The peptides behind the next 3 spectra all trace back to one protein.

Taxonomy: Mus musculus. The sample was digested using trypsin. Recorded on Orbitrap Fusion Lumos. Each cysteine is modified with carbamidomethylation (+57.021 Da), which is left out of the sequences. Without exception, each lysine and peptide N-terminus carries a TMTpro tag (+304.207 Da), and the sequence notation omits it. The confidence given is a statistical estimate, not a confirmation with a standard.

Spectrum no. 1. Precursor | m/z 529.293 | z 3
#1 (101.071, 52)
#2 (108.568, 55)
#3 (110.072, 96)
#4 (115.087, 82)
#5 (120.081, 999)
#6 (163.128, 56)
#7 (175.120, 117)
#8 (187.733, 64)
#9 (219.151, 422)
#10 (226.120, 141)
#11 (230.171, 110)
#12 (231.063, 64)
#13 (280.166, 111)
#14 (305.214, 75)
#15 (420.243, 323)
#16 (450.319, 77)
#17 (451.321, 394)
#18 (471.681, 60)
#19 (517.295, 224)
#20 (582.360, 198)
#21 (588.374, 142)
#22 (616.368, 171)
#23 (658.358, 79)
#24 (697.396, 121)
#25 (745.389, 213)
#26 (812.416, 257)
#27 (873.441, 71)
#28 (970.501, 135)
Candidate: DPVPQSGLSPER, probability 99%
Matched peaks:
- Imm-Q, 101.071
- y1, 175.120
- intact tag, 305.214
- b1, 420.243
- b2, 517.295
- a3, 588.374
- b3, 616.368
- y6, 658.358
- y7, 745.389
- y8, 873.441
- y9, 970.501

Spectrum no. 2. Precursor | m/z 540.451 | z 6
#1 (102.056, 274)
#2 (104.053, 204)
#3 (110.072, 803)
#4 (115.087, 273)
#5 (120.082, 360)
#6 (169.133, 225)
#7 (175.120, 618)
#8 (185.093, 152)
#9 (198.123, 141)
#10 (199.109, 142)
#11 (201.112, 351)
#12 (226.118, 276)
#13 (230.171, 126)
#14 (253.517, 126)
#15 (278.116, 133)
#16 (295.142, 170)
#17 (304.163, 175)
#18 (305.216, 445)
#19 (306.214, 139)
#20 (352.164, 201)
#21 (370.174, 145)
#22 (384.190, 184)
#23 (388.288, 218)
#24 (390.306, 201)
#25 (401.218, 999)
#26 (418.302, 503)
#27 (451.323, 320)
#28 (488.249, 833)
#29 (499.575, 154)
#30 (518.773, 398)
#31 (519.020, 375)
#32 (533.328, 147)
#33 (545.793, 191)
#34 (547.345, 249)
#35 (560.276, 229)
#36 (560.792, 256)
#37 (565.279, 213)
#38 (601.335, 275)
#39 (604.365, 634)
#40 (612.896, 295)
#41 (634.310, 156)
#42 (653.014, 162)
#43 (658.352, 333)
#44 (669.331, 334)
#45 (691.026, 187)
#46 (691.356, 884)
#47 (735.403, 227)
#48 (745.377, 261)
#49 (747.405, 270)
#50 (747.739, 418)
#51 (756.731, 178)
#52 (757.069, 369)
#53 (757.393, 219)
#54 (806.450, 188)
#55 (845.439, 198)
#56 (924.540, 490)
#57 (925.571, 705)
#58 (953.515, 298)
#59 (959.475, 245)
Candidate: LEGMAFHHCHKDPVPQSGLSPER, probability 99%
Matched peaks:
- Imm-E, 102.056
- Imm-M, 104.053
- Imm-H, 110.072
- Imm-F, 120.082
- y1, 175.120
- int. SP, 185.093
- int. PQ-CO, 198.123
- y3(2+), 201.112
- int. PQ, 226.118
- y2, 304.163
- intact tag, 305.216
- int. PQSG, 370.174
- y3-NH3, 384.190
- a1, 390.306
- y3, 401.218
- b1, 418.302
- y4, 488.249
- b7(2+), 545.793
- b2, 547.345
- y5, 601.335
- b3, 604.365
- b11(3+), 653.014
- y6, 658.352
- b12(3+), 691.356
- b4, 735.403
- b14(3+), 756.731
- b14(3+) M+1, 757.069
- b5, 806.450
- b6, 953.515

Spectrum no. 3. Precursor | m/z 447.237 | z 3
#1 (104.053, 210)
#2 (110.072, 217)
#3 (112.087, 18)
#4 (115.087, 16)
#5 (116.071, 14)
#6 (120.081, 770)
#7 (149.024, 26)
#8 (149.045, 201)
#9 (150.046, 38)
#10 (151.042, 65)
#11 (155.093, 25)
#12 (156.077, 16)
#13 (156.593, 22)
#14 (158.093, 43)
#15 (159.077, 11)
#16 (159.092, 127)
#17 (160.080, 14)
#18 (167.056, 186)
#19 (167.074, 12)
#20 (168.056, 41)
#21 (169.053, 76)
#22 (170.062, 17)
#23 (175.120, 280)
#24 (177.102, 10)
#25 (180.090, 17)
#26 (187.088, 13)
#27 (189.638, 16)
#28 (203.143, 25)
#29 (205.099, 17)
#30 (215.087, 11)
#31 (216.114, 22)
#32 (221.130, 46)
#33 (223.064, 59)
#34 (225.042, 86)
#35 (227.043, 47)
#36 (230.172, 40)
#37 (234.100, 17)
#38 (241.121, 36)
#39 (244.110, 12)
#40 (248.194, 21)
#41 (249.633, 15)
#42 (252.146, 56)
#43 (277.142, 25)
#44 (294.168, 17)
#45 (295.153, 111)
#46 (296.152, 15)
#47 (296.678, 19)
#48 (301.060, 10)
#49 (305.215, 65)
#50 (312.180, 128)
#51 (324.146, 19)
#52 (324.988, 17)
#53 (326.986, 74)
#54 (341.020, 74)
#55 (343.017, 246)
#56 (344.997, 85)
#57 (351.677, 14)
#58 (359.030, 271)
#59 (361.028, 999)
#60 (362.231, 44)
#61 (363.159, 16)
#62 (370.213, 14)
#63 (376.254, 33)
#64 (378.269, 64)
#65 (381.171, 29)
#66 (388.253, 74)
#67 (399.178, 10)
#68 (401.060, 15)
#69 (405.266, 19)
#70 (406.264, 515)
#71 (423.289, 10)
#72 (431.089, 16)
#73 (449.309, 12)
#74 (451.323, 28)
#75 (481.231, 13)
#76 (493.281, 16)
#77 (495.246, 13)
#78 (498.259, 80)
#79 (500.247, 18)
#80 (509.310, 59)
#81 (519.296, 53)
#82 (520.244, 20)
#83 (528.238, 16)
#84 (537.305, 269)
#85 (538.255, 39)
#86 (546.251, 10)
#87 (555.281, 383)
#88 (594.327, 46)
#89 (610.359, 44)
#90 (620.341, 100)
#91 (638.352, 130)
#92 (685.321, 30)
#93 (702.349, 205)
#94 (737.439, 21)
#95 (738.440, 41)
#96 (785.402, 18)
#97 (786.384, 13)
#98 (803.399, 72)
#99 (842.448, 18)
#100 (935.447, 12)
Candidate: TMTFGWHR, probability 99%
Matched peaks:
- Imm-M, 104.053
- Imm-H, 110.072
- Imm-R-NH3, 112.087
- Imm-F, 120.081
- y2(2+), 156.593
- y1-NH3, 158.093
- Imm-W, 159.092
- y1, 175.120
- int. FG-CO, 177.102
- int. FG, 205.099
- int. GW-CO, 216.114
- y3-NH3(2+), 241.121
- int. GW, 244.110
- y3(2+), 249.633
- y2-H2O, 294.168
- y2-NH3, 295.153
- int. WH-CO, 296.152
- intact tag, 305.215
- y2, 312.180
- int. WH, 324.146
- y5(2+), 351.677
- a1, 378.269
- int. GWH, 381.171
- b1, 406.264
- y3-NH3, 481.231
- y3, 498.259
- a2, 509.310
- b2-H2O, 519.296
- int. FGWH, 528.238
- b2, 537.305
- y4-NH3, 538.255
- y4, 555.281
- a3, 610.359
- b3-H2O, 620.341
- b3, 638.352
- y5-NH3, 685.321
- y5, 702.349
- y6, 803.399
- b5, 842.448

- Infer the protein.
  Probable proton-coupled zinc antiporter SLC30A3 (Slc30a3, P97441).

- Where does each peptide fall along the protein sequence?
  LEGMAFHHCHKDPVPQSGLSPER (47-69), DPVPQSGLSPER (58-69), TMTFGWHR (133-140).

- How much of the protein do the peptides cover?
  Sequence coverage: 31/388 residues, 8%.